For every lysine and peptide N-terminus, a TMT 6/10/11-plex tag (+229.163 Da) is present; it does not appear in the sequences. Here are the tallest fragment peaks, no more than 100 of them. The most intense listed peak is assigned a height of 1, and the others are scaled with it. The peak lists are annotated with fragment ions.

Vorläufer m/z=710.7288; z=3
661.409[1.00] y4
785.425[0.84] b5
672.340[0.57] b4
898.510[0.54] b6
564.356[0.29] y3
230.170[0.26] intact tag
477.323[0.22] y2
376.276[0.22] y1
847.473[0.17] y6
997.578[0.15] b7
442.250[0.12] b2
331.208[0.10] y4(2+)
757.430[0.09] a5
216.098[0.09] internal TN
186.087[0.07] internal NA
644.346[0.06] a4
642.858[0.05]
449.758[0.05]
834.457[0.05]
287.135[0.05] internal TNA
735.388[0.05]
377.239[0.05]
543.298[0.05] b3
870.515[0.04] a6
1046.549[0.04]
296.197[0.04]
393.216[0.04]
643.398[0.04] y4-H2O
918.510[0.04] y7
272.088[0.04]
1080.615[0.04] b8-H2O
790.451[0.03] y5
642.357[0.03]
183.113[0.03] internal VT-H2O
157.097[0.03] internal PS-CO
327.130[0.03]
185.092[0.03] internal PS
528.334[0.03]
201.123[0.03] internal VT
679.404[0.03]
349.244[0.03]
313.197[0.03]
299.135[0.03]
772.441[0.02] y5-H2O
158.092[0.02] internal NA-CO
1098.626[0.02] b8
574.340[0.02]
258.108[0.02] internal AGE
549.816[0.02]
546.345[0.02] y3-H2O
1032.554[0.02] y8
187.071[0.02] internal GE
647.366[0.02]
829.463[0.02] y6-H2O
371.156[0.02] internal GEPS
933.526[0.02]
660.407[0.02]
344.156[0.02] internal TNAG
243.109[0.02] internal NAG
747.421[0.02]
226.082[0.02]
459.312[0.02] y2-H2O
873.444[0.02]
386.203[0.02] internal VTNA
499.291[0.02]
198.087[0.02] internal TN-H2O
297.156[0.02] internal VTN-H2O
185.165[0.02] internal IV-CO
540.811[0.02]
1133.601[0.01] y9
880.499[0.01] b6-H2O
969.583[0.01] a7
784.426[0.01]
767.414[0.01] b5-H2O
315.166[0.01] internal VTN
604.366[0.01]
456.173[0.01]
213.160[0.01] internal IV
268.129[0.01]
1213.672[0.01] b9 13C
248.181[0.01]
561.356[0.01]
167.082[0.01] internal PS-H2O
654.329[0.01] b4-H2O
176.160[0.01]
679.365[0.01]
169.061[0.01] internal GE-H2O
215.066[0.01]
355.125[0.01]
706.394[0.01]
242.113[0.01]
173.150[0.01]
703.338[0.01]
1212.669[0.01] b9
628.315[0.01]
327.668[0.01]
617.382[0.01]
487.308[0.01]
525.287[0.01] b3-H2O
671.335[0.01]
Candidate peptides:
1) PDTEIIVTNAGEPSTK	0.99
Modifications: only the fixed ones
Formula: C87[13C]8H158N20[15N]2O32
Error: +1.1 ppm
Explained intensity: 85%
Backbone bonds with an ion: 14 of 15
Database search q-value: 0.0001
Precursor neutral mass: 2129.165 Da
Residues whose order the peaks leave open: P1-D2

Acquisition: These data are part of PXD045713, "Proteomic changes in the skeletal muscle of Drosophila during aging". The sample was prepared from Drosophila melanogaster. Recorded for this sample: run type: fraction series; strain: w1118; material: thorax (skeletal muscle), male; mixed conditions: age 1 week and 8 weeks; fraction: 6. Digestion was done with trypsin. Instrument = Orbitrap Fusion; fragmentation = HCD.